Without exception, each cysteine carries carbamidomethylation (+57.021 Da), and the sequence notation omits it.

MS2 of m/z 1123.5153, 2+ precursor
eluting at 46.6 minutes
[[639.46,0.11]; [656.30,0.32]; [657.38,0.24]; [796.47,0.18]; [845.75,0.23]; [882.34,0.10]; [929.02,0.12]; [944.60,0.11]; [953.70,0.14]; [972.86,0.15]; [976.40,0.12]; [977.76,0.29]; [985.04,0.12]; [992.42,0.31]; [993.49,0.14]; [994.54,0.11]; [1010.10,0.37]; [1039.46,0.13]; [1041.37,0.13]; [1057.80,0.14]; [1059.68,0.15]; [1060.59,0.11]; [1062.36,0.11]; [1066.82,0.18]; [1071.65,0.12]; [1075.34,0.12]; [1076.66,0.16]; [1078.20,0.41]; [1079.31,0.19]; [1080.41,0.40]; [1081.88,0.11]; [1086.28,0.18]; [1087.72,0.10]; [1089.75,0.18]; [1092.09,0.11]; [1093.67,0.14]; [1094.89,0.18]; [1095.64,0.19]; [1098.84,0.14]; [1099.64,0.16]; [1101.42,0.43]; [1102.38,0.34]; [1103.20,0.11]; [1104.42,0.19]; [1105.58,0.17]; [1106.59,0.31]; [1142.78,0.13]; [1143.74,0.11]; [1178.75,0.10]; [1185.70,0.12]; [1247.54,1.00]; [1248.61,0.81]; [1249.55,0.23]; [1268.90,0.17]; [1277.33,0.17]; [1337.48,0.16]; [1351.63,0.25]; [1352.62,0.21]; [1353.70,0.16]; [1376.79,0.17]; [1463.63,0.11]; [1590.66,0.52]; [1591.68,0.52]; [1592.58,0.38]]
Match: (+42.01)-SAELNVPMDPSAPACPEPGHK, probable, 90%
Modified residues: acetylation on the N-terminus
Molecular formula: C95H148N26O33S2
Bond coverage: 4 of 20
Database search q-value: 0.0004
Taxon: Mus musculus
Order not shown by the fragments: S1-V6, P7-D9, P10-A12, A14-K21
Ions assigned:
ion	m/z
y12	1247.54
y12 iso1	1248.61
y15 iso1	1591.68
y15	1590.66
b6	656.30
y9	992.42
b13	1351.63
b13 iso1	1352.62
y9 iso1	993.49

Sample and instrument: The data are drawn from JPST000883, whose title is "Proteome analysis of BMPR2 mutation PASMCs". Sample source (organism): Mus musculus. The sample: material: pulmonary artery smooth muscle cells; genotype: BMPR2 mutant, PERK conditional knockout; treatment: hypoxia. The protease used was trypsin. The data come from Orbitrap Fusion ETD. The fragment scans are low resolution (about ±0.5 m/z).